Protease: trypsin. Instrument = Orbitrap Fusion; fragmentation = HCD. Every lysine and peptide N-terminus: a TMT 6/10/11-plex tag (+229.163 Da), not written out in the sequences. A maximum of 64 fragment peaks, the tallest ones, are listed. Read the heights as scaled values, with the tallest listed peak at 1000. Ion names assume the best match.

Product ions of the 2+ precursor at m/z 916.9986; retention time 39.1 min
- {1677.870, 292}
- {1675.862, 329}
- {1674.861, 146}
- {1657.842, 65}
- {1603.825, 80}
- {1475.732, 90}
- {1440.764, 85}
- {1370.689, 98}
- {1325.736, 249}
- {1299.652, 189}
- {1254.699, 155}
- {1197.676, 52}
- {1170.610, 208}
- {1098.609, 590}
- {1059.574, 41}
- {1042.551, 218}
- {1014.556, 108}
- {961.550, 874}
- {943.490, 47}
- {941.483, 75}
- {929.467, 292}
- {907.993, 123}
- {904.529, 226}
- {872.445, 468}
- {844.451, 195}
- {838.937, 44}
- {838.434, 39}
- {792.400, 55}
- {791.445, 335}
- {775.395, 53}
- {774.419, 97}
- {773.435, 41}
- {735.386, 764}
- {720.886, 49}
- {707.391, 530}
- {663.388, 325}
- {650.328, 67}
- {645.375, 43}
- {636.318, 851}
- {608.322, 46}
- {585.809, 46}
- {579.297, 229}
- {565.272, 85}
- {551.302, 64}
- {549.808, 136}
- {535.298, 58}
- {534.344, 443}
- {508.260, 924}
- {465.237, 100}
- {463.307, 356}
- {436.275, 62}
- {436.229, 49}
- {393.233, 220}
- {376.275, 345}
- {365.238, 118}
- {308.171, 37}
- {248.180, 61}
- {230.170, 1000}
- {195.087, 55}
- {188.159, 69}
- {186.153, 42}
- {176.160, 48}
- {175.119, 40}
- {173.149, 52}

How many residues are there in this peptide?
Number of residues: 13.

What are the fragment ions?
[(376.275, "y1"), (463.307, "y2"), (534.344, "y3"), (663.388, "y4"), (791.445, "y5"), (904.529, "y6"), (961.550, "y7"), (1098.609, "y8"), (549.808, "y8 2+"), (1197.676, "y9"), (1254.699, "y10"), (1325.736, "y11"), (1440.764, "y12"), (720.886, "y12 2+"), (393.233, "b1"), (508.260, "b2"), (579.297, "b3"), (636.318, "b4"), (735.386, "b5"), (872.445, "b6"), (929.467, "b7"), (465.237, "b7 2+"), (1042.551, "b8"), (1170.610, "b9"), (585.809, "b9 2+"), (1299.652, "b10"), (650.328, "b10 2+"), (1370.689, "b11"), (645.375, "y4-H2O"), (773.435, "y5-H2O"), (774.419, "y5-NH3"), (365.238, "a1"), (551.302, "a3"), (608.322, "a4"), (707.391, "a5"), (844.451, "a6"), (1014.556, "a8"), (907.993, "precursor-H2O 2+"), (195.087, "int. HG"), (308.171, "int. HGL"), (436.229, "int. HGLQ"), (230.170, "cleaved tag")]

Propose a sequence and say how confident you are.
{"YDAGVHGLQEASK": 0.99}

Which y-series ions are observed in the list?
y1, y2, y3, y4, y5, y6, y7, y8, y9, y10, y11 and y12.

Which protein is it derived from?
Ubiquitin carboxyl-terminal hydrolase 7 (Usp7, Q9VYQ8), residues 406 to 418.

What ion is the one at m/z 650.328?
m/z 650.328 corresponds to b10 2+, i.e. the first 10 residues (YDAGVHGLQE), charge 2+.